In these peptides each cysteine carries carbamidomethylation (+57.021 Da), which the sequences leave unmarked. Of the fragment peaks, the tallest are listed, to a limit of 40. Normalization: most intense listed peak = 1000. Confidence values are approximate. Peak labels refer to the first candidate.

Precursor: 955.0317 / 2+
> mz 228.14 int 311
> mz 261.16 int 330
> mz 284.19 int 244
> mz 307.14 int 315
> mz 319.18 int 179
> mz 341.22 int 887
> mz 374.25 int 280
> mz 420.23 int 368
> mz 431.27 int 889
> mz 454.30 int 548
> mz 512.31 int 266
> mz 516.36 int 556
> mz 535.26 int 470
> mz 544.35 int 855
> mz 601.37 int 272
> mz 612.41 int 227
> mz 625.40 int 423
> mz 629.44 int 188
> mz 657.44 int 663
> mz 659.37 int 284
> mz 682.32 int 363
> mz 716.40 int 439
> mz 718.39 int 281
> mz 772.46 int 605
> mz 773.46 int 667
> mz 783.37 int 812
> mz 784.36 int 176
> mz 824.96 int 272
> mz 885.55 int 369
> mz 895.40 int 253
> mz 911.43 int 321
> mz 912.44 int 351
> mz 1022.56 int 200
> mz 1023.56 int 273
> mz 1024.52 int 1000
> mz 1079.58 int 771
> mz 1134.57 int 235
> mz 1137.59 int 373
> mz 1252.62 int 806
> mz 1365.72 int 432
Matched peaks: 261.16 b2, 307.14 y2, 374.25 b3, 420.23 y3, 431.27 b4, 516.36 a5, 535.26 y4, 544.35 b5, 629.44 a6, 657.44 b6, 682.32 y5, 772.46 b7, 783.37 y6, 824.96 y14(2+), 885.55 b8, 911.43 y7, 912.44 y7 iso1, 1024.52 y8, 1137.59 y9, 1252.62 y10, 1365.72 y11
Best candidate: LFLGIIDILQTFDICK (50%); alternatively LFIGIIDILQTFDICK (50%)
Leucine and isoleucine cannot be told apart here.
Observed mass: 1908.049 Da

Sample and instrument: The origin of the sample is Adineta vaga. The sample: material: whole animal soluble protein extract. The protease used was trypsin. Tandem mass spectra were obtained on timsTOF Pro.